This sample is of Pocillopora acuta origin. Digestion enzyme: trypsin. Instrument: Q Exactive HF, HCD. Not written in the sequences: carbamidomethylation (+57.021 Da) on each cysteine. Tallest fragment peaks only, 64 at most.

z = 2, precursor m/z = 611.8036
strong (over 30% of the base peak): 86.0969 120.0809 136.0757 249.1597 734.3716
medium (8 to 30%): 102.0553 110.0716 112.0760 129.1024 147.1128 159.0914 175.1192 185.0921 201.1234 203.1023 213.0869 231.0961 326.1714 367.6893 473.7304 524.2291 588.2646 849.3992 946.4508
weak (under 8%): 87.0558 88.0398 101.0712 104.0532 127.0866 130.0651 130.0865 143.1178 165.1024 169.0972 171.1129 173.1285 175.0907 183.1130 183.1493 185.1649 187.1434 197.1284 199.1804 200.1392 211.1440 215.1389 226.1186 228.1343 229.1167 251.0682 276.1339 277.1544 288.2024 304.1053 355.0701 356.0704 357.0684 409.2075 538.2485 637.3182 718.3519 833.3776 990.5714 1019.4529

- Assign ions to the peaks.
  - y(1), 147.1128
- y(3), 409.2075
- y(4), 524.2291
- y(5), 637.3182
- y(6), 734.3716
- y(6)²⁺, 367.6893
- y(7), 849.3992
- y(8), 946.4508
- y(8)²⁺, 473.7304
- b(2), 277.1544
- y(1)-H2O, 129.1024
- y(1)-NH3, 130.0865
- a(2), 249.1597
- internal LP-CO, 183.1493
- internal PD-CO, 185.0921
- internal LD-CO, 201.1234
- internal LP, 211.1440
- internal PD, 213.0869
- internal LD, 229.1167
- internal LPD, 326.1714
- internal PDPLD, 538.2485
- internal PLDFD, 588.2646
- imm. L/I, 86.0969
- imm. D, 88.0398
- imm. F, 120.0809
- imm. Y, 136.0757

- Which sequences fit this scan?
  YLPDPLDFDK
Certainty: 0.99

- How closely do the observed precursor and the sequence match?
  A theoretical m/z of 611.8032 puts the error at +0.7 ppm.

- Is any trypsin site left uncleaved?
  No, none.

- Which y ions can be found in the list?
  y1, y3, y4, y5, y6, y7 and y8.